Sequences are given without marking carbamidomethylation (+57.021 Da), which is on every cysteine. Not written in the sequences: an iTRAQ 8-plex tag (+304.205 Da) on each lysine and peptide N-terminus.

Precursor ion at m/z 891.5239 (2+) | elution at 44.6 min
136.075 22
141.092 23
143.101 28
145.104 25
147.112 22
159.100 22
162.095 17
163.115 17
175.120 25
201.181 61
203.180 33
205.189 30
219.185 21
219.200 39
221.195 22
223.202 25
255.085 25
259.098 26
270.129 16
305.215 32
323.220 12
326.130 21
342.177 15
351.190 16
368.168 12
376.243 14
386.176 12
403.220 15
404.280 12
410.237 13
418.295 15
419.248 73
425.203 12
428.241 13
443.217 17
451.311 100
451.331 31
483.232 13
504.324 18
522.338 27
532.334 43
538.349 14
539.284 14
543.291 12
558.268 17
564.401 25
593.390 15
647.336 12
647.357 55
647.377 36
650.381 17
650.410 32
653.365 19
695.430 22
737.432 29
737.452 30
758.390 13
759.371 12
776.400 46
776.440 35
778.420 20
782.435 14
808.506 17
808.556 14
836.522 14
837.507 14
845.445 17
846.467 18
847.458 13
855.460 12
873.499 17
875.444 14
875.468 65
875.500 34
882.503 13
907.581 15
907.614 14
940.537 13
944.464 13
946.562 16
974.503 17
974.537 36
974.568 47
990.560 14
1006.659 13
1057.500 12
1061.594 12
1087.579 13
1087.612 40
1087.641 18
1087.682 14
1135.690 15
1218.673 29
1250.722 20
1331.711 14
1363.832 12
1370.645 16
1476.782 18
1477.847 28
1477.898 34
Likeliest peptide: NIDEVVLMLK - firm, 99%
Bond coverage: 9 of 9; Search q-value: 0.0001; Order not fixed by the main ion series: none
Ion assignments: 419.248 = b1; 451.311 = y1; 532.334 = b2; 564.401 = y2; 647.357 = b3; 695.430 = y3; 758.390 = b4-H2O; 759.371 = b4-NH3; 776.400 = b4; 808.506 = y4; 875.468 = b5; 907.581 = y5; 974.537 = b6; 1006.659 = y6; 1087.641 = b7; 1135.690 = y7; 1218.673 = b8; 1250.722 = y8; 1363.832 = y9

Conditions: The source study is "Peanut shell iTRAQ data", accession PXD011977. Organism(s): Arachis hypogaea. Sample details: run type: fraction series; material: shell; extract: high-pH reversed-phase peptide fraction; itraq channels: mixed treatment conditions. The protein sample was treated with trypsin for digestion. Data acquired on TripleTOF 5600.